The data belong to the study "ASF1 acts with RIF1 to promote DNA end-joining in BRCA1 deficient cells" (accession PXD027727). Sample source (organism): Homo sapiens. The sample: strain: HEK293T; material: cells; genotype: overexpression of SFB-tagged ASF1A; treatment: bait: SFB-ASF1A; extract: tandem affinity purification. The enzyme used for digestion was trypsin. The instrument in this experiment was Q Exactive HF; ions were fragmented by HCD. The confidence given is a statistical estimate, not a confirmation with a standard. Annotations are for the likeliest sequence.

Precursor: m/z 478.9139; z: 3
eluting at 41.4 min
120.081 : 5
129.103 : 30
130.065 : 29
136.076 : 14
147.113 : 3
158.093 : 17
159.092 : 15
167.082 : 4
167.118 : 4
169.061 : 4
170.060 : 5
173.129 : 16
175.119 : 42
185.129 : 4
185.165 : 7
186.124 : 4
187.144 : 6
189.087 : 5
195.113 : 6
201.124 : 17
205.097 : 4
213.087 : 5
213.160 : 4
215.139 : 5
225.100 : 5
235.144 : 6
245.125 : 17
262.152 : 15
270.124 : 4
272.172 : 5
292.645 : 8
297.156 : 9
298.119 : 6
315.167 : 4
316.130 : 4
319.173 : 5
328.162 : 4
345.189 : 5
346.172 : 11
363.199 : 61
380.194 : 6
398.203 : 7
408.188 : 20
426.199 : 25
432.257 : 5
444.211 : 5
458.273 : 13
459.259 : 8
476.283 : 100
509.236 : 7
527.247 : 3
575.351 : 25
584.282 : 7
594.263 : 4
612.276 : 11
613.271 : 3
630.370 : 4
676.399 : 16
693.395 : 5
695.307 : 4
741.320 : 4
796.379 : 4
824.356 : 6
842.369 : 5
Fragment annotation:
mz,ion
476.283,y4
363.199,y3
175.119,y1
575.351,y5
426.199,b4-H2O
201.124,int. TV
245.125,y2-NH3
158.093,y1-NH3
173.129,int. TV-CO
676.399,y6
262.152,y2
159.092,imm(W)
458.273,y4-H2O
612.276,b5-H2O
346.172,y3-NH3
297.156,b3-H2O
459.259,y4-NH3
185.165,int. VL-CO
187.144,int. LT-CO
298.119,int. EW-H2O
444.211,b4
189.087,int. TS
345.189,y3-H2O
215.139,int. LT
842.369,b7-H2O
186.124,int. GK
741.320,b6-H2O
213.160,int. VL
316.130,int. EW
169.061,b2-H2O
315.167,b3
Candidate: EGKEWETVLTSR
P(correct): 0.99
Next best: nothing close
Formula: C62H99N17O22 | Calculated mass: 1433.7151 Da | Precursor mass error: +3.3 ppm | Matched intensity: 67% | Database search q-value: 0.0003 | Residues the ladder does not order: E1-K3, W5-E6